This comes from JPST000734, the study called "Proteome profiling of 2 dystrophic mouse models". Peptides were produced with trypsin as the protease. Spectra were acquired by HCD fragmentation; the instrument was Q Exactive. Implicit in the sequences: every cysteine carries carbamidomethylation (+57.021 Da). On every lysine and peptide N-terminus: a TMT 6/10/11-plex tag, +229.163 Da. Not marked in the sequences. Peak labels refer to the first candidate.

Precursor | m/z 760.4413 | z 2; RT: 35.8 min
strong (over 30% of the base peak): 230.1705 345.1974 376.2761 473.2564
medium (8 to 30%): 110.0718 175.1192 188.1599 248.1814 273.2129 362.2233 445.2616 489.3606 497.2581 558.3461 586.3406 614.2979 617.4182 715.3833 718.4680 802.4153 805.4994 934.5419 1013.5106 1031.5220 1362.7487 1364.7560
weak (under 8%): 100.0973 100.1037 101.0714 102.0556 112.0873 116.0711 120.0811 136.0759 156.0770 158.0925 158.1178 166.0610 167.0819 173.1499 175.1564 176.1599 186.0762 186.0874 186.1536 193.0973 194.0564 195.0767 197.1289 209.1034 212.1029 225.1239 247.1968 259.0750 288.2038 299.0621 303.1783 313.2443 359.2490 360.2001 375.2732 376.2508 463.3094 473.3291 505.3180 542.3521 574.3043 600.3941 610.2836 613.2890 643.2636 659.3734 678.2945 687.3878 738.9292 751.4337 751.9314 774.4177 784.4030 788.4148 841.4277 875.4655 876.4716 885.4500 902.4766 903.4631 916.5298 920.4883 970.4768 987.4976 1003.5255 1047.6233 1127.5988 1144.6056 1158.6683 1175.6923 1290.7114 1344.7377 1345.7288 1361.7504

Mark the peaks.
101.07 imm Q, 102.06 imm E, 230.17 cleaved tag, 345.20 b1, 359.25 y1-NH3, 376.28 y1, 445.26 a2, 473.26 b2, 489.36 y2, 558.35 a3, 586.34 b3, 600.39 y3-NH3, 617.42 y3, 687.39 a4, 715.38 b4, 718.47 y4, 751.43 p-H2O^2, 751.93 p-NH3^2, 774.42 a5, 784.40 b5-H2O, 802.42 b5, 805.50 y5, 875.47 a6, 885.45 b6-H2O, 903.46 b6, 916.53 y6-H2O, 934.54 y6, 1003.53 a7, 1013.51 b7-H2O, 1031.52 b7, 1047.62 y7, 1144.61 b8, 1158.67 y8-NH3, 1175.69 y8

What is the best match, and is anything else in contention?
1) DQLESTQIK, 0.99

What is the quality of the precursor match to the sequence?
The theoretical value, m/z 760.4402, yields a relative error of +1.4 ppm.

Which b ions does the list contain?
b1, b2, b3, b4, b5, b6, b7 and b8.